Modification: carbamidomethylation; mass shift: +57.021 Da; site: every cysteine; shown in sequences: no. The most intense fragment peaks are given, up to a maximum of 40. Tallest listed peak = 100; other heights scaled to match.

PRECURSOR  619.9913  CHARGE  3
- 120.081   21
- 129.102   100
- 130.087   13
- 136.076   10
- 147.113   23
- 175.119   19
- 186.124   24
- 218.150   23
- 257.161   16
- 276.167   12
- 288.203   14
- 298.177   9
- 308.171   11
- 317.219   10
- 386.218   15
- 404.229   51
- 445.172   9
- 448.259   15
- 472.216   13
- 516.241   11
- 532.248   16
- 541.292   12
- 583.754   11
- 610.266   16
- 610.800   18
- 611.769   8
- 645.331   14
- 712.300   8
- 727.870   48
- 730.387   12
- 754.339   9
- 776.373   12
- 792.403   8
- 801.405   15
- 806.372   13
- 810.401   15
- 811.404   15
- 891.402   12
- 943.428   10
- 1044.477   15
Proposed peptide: AGKFPSLLTHNEN[Deamidated]MVAK - moderate, 65% or AGKFPSLLTHN[Deamidated]ENMVAK - very low, 30%
Too few site-determining ions to place the modification firmly.
Ion assignments, assuming the first: b3-H2O²⁺ at 120.081 | y1-H2O at 129.102 | y1-NH3 at 130.087 | y1 at 147.113 | internal-GK at 186.124 | y2 at 218.150 | b3 at 257.161 | internal-PSL at 298.177 | y3 at 317.219 | b4-H2O at 386.218 | b4 at 404.229 | y4 at 448.259 | y8²⁺ at 472.216 | y13²⁺ at 727.870 | y14-H2O²⁺ at 792.403 | y14²⁺ at 801.405 | y7 at 806.372 | y8 at 943.428 | y9 at 1044.477

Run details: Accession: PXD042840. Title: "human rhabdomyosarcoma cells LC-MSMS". Sample organism: Homo sapiens. Sample conditions: strain: RD cell line; EV-A71 strain H; material: cells; medium: DMEM with 2% FBS; treatment: EV-A71 infection + Pien Tze Huang; dose: 20 µg/mL Pien Tze Huang; MOI 0.01; time: 24 h. The protease used was trypsin. Instrument and fragmentation method: Q Exactive HF, HCD.